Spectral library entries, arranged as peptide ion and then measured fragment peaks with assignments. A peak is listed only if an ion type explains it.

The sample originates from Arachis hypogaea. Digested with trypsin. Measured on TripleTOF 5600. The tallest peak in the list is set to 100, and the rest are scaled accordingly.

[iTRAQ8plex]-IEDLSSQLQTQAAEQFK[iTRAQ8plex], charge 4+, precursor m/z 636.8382
101.072	18	imm. Q
390.299	16	a1
418.290	67	b1
451.312	100	y1
598.389	39	y2
662.373	72	b3
709.426	22	y3-NH3
726.452	19	y3
775.437	43	b4
844.474	13	b5-H2O
862.486	30	b5
926.525	29	y5
931.511	15	b6-H2O
1059.567	13	b7-H2O
1077.585	16	b7
1190.650	11	b8
Conf.: 0.99

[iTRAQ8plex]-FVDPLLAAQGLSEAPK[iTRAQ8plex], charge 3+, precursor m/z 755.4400
548.375	81	y2
551.349	32	b2
619.404	44	y3
666.379	100	b3
835.474	33	y5
876.502	90	b5
989.593	38	b6
1005.591	36	y7
1060.644	32	b7
1259.722	19	b9
Conf.: 0.99

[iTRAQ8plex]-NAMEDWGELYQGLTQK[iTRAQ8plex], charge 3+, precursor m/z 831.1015
136.077	100	imm. Y
159.090	53	imm. W
419.257	74	b1
451.312	85	y1
490.293	47	b2
562.359	23	y2-NH3
621.331	32	b3
680.420	40	y3
850.536	40	y5
865.412	51	b5
961.571	19	y6-NH3
1051.480	30	b6
1141.645	23	y7
1237.537	33	b8
1350.656	20	b9
Conf.: 0.99

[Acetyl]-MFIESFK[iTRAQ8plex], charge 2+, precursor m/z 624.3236
146.063	5	a1
174.058	6	b1
321.126	100	b2
390.201	10	internal FIE
406.215	8	a3
434.206	16	b3
451.310	72	y1
580.371	6	y2-H2O
685.422	57	y3
796.445	17	y4-H2O
814.460	55	y4
Conf.: 0.98

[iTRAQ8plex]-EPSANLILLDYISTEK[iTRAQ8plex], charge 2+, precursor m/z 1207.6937
370.175	4	internal PSAN
406.256	13	a1
434.251	100	b1
451.326	12	y1
531.300	5	b2
681.409	14	y3
689.377	8	b4
803.420	11	b5
916.495	19	b6
1029.605	10	b7
1044.578	10	y6
1142.664	24	b8
1159.618	22	y7
1199.155	9	precursor-NH3²⁺
1255.734	11	b9
1370.787	10	b10
1385.790	28	y9
Conf.: 0.99